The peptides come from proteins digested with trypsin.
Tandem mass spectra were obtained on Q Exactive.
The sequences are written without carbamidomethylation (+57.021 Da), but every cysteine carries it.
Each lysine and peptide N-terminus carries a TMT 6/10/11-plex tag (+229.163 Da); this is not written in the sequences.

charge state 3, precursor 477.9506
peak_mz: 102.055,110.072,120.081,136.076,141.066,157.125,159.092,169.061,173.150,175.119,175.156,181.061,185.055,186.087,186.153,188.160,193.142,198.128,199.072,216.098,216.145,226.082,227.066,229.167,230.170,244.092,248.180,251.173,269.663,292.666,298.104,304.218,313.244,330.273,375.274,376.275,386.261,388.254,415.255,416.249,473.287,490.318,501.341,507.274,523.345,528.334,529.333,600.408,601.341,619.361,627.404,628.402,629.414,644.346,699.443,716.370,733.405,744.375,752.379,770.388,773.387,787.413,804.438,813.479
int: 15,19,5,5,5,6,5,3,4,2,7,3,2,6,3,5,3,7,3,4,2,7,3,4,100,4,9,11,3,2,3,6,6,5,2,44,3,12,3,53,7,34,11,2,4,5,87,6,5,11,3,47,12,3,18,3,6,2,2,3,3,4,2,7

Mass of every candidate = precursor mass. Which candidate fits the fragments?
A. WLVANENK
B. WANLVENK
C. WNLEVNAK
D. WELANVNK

WLVANENK (A). Matched b and y ions by option: 10 for A, 7 for B, 2 for C and 3 for D.

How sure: 0.99
Assignments: 376.28 = y1+ +K; 490.32 = y2+ +N; 619.36 = y3+ +E; 733.41 = y4+ +N; 804.44 = y5+ +A; 416.25 = b1+ +W; 529.33 = b2+ +L; 628.40 = b3+ +V; 699.44 = b4+ +A; 813.48 = b5+ +N; 473.29 = y2-NH3+; 716.37 = y4-NH3+; 787.41 = y5-NH3+; 388.25 = a1+; 501.34 = a2+; 600.41 = a3+; 186.09 = AN internal; 216.10 = NE-CO internal; 226.08 = NE-H2O internal; 244.09 = NE internal; 102.06 = E immonium; 159.09 = W immonium; 230.17 = tag ion